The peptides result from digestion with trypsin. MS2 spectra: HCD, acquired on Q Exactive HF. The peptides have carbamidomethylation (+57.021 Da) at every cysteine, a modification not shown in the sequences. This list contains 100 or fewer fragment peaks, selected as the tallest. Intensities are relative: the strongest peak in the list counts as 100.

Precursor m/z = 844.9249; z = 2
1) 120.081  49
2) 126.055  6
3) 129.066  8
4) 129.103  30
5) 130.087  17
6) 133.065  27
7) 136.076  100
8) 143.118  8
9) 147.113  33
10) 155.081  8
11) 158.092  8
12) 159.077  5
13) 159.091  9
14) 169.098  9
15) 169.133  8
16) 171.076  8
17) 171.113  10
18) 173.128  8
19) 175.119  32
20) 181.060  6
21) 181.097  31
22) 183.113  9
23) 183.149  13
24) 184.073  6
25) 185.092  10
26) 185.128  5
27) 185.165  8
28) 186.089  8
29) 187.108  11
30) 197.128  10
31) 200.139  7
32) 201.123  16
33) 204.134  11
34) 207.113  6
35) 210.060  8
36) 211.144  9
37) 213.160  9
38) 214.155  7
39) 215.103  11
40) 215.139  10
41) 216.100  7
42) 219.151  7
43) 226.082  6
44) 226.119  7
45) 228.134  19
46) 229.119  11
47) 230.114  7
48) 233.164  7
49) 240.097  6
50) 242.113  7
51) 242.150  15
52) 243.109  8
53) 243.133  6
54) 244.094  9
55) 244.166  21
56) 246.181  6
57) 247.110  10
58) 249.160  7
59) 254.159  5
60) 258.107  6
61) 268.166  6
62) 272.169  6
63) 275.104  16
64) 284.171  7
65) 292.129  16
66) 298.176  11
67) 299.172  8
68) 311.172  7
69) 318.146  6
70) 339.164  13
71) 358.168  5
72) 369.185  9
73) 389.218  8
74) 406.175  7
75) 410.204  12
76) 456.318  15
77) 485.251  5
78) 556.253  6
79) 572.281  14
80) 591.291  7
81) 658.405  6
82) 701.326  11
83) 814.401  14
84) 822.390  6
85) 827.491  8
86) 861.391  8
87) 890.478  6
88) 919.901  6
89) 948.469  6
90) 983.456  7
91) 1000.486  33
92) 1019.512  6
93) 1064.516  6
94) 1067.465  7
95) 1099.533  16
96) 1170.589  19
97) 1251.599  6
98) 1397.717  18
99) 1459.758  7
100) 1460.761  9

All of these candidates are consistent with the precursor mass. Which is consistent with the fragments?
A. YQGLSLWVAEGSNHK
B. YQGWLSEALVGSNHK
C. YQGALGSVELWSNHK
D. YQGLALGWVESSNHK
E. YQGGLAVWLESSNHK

Option E: YQGGLAVWLESSNHK.

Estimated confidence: 0.99
Ion assignments:
m/z 129.103: y1-H2O
m/z 130.087: y1-NH3
m/z 136.076: immonium Y
m/z 147.113: y1
m/z 159.091: immonium W
m/z 228.134: GGL internal
m/z 242.150: GLA internal
m/z 243.109: QGG internal
m/z 275.104: b2-NH3
m/z 284.171: y2
m/z 292.129: b2
m/z 299.172: GGLA internal
m/z 406.175: b4
m/z 485.251: y4
m/z 572.281: y5
m/z 701.326: y6
m/z 814.401: y7
m/z 983.456: y8-NH3
m/z 1000.486: y8
m/z 1099.533: y9
m/z 1170.589: y10
m/z 1397.717: y13